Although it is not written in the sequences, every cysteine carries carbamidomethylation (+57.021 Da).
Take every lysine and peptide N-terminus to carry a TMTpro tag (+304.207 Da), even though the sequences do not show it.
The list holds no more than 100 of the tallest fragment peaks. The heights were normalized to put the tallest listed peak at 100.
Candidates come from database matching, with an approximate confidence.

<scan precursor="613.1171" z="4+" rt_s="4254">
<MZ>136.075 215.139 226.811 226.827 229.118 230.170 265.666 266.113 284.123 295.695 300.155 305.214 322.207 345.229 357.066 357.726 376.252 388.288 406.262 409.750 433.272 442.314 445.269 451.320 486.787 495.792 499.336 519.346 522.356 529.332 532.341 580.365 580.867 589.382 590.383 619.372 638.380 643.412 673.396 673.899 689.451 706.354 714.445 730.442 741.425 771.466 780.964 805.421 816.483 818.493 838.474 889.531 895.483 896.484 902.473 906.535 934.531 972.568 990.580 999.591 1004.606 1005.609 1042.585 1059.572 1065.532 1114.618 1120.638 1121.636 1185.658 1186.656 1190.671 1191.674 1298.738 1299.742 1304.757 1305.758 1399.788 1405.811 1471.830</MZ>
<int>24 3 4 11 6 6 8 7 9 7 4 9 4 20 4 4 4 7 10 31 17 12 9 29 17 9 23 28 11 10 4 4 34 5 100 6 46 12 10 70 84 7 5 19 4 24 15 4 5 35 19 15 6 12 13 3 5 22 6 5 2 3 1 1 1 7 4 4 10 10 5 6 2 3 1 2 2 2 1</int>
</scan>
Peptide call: TIAVEATLADYNKK - near certain, 99%
Formula: C92[13C]21H188N20[15N]6O32
Theoretical neutral mass: 2448.4410 Da
Error: -0.7 ppm
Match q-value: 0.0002
Protein: Molybdopterin oxidoreductase, iron-sulfur binding subunit (hmoA, Q6MML9)
Position in protein: 748-761
Taxon: Bdellovibrio bacteriovorus
Order not shown by the fragments: none
What each peak is: 451.320 (y1); 442.314 (y2++); 499.336 (y3++); 580.867 (y4++); 638.380 (y5++); 673.899 (y6++); 730.442 (y7++); 780.964 (y8++); 816.483 (y9++); 406.262 (b1); 519.346 (b2); 590.383 (b3); 689.451 (b4); 818.493 (b5); 889.531 (b6); 990.580 (b7); 972.568 (b7-H2O); 215.139 (TL internal); 229.118 (VE internal); 300.155 (AVE internal); 136.075 (imm(Y)); 305.214 (cleaved tag)

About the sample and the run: Organism: Bdellovibrio bacteriovorus HD100. The sample: strain: HD100 and K-12 MG1655; material: cell pellet; genotype: wild type; medium: Ca/HEPES buffer. Digestion enzyme: trypsin. Instrument: Orbitrap Fusion Lumos.